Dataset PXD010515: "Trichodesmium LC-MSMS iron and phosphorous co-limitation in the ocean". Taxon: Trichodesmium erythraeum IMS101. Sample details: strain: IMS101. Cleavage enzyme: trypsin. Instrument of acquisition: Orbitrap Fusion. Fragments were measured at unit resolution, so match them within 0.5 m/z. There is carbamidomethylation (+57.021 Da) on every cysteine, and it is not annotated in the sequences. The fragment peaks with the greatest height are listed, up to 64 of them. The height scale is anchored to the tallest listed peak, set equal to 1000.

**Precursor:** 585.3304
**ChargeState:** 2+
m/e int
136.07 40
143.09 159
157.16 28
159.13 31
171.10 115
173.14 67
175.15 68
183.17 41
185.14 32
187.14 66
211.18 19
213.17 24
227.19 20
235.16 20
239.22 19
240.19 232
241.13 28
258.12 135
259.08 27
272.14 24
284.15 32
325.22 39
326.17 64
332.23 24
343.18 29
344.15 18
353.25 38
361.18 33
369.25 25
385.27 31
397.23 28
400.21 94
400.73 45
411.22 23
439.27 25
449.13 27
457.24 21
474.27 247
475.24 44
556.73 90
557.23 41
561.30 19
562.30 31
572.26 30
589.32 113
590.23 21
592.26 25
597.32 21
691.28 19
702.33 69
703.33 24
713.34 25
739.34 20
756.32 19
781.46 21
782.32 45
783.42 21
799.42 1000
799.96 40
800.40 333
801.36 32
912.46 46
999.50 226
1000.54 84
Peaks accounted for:
- 175.15: y1 +R
- 361.18: y3 +GE
- 474.27: y4 +L
- 589.32: y5 +D
- 702.33: y6 +L
- 799.42: y7 +P
- 400.21: y7++
- 912.46: y8 +I
- 999.50: y9 +S
- 171.10: b2 +AV
- 258.12: b3 +S
- 157.16: y1-H2O
- 572.26: y5-NH3
- 782.32: y7-NH3
- 240.19: b3-H2O
- 353.25: b4-H2O
- 143.09: a2
- 475.24: y4 iso1
- 590.23: y5 iso1
- 703.33: y6 iso1
- 783.42: y7-NH3 iso1
- 1000.54: y9 iso1
Likeliest peptide: AVSIPLDLGER (almost certain, 99%)
Molecular formula: C51H88N14O17
Monoisotopic mass: 1168.6452 Da
Error: +0.9 ppm
Intensity explained: 64%
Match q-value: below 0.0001
Source protein: DUF3067 domain-containing protein (Tery_1800, Q114L5)
Organism: Trichodesmium erythraeum
Order not shown by the fragments: A1-V2, G9-E10